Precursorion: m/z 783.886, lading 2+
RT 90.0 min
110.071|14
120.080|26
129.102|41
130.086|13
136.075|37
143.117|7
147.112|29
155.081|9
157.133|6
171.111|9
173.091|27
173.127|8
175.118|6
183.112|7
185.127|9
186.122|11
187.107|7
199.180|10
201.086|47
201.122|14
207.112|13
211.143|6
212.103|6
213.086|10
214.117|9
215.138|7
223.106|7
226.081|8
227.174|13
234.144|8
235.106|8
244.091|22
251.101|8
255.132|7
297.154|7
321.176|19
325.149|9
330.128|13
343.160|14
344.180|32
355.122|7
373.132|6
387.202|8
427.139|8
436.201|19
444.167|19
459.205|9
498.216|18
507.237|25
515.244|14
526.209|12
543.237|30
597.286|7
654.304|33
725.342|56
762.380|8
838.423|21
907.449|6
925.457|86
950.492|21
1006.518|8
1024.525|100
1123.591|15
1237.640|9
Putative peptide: AEENVVSIAFADSSK, probability 99%
Modifications: none
Calculated monoisotopic mass: 1565.7573 Da
Intensity explained: 74%
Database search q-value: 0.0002
Marked peaks: immonium F 120.080 | y(1)-H2O 129.102 | y(1)-NH3 130.086 | y(1) 147.112 | int. IA-CO 157.133 | a(2) 173.091 | int. SI-CO 173.127 | int. SI-H2O 183.112 | int. IA 185.127 | int. NV-CO 186.122 | int. VS 187.107 | b(2) 201.086 | int. SI 201.122 | int. NV 214.117 | int. EN-H2O 226.081 | y(2) 234.144 | int. EN 244.091 | y(3) 321.176 | int. ENV-H2O 325.149 | b(3) 330.128 | int. ENV 343.160 | int. EEN-H2O 355.122 | int. EEN 373.132 | b(4)-NH3 427.139 | y(4) 436.201 | b(4) 444.167 | y(5) 507.237 | a(5) 515.244 | b(5)-NH3 526.209 | b(5) 543.237 | y(6) 654.304 | y(7) 725.342 | y(8) 838.423 | y(9)-H2O 907.449 | y(9) 925.457 | y(10)-H2O 1006.518 | y(10) 1024.525 | y(11) 1123.591 | y(12) 1237.640

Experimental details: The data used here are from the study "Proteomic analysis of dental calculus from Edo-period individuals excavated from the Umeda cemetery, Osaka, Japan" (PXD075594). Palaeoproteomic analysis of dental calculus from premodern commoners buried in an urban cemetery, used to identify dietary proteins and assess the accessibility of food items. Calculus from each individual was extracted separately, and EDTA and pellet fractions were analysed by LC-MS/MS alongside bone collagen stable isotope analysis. Sample conditions: organism: Homo sapiens; material: dental calculus (archaeological). The protease used was trypsin. Fragment spectra were generated by HCD and measured on Q Exactive Plus.